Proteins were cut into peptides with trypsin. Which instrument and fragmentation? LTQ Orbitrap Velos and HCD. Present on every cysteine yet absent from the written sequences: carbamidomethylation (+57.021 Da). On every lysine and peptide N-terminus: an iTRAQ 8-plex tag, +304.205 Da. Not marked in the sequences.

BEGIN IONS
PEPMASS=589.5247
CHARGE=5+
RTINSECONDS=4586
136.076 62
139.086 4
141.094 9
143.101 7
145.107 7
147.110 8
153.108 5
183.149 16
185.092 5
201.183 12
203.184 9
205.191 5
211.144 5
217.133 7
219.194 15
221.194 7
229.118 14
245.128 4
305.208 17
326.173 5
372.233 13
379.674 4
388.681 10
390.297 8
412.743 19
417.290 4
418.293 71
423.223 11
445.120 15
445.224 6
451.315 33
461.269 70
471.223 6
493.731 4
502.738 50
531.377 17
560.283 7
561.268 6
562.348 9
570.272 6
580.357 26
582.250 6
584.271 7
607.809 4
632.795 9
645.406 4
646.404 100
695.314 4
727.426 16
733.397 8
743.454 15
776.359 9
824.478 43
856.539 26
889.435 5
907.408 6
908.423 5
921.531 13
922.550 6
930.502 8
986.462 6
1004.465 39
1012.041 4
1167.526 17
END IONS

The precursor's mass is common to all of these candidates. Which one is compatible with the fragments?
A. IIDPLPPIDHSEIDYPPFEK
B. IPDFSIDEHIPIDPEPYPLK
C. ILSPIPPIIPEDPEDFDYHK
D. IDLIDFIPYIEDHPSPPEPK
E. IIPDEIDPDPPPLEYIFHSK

Selected: A, IIDPLPPIDHSEIDYPPFEK. How many b and y ions match? 14 for A, 3 for B, 3 for C, 3 for D and 4 for E.

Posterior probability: 99%
Fragment annotation:
ion	m/z
y(1)	451.315
y(2)	580.357
y(3)	727.426
y(4)	824.478
y(4) 2+	412.743
y(5)	921.531
y(5) 2+	461.269
b(1)	418.293
b(2)	531.377
b(3)	646.404
b(4)	743.454
b(5)	856.539
b(14) 2+	930.502
b(15) 2+	1012.041
y(2)-H2O	562.348
a(1)	390.297
internal-PL-CO	183.149
internal-PL	211.144
internal-PF-CO	217.133
internal-ID	229.118
internal-PF	245.128
internal-IDP	326.173
internal-DPLP	423.223
internal-PPFE	471.223
internal-PPIDH	560.283
Y immonium	136.076
cleaved tag	305.208